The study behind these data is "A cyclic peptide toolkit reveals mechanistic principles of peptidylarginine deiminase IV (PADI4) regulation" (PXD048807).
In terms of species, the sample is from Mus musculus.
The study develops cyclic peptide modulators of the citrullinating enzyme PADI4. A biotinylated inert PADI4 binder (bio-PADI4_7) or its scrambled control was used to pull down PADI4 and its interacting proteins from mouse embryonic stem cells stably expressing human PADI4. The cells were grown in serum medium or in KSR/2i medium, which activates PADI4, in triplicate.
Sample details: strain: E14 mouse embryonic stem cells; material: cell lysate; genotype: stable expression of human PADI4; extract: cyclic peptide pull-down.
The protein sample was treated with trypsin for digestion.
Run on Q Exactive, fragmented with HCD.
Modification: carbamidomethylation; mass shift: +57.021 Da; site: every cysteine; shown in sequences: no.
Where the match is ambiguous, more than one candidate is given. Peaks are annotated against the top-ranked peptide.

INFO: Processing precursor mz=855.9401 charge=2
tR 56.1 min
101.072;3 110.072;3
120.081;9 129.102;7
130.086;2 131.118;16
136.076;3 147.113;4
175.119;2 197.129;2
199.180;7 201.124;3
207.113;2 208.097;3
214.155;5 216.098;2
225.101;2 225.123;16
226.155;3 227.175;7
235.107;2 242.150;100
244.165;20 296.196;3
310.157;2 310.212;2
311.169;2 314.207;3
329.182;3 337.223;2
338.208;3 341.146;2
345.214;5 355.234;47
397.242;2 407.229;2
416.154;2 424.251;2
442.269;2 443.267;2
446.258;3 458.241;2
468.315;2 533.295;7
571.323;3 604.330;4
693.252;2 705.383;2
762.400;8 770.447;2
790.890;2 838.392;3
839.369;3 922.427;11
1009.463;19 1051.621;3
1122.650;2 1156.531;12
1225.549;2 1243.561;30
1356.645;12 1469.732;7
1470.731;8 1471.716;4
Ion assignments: 147.11: y1; 244.17: y2; 345.21: y3; 446.26: y4; 533.30: y5; 604.33: y6; 705.38: y7; 762.40: y8; 922.43: y9; 1009.46: y10; 1156.53: y11; 1243.56: y12; 1356.65: y13; 1469.73: y14; 242.15: b2; 355.23: b3; 468.32: b4; 129.10: y1-H2O; 130.09: y1-NH3; 226.16: y2-H2O; 1225.55: y12-H2O; 790.89: y15-NH3++; 225.12: b2-NH3; 337.22: b3-H2O; 338.21: b3-NH3; 214.16: a2; 199.18: LL-CO internal; 201.12: LS internal; 207.11: SF-CO internal; 227.18: LL internal; 235.11: SF internal; 296.20: LLS-H2O internal; 314.21: LLS internal; 442.27: QLLS internal; 101.07: imm Q; 120.08: imm F; 1470.73: y14 isotope
Suggested sequence: LQLLSFSCGTASTTPK
Conf.: 0.99
Other contenders: none in contention
Chemical formula: C74H123N19O25S | Explained intensity: 83% | Source protein: Maternal embryonic leucine zipper kinase (Melk, Q61846) | Location: 332-347 | Precursor neutral mass: 1709.866 Da | Residues whose order the peaks leave open: L1-Q2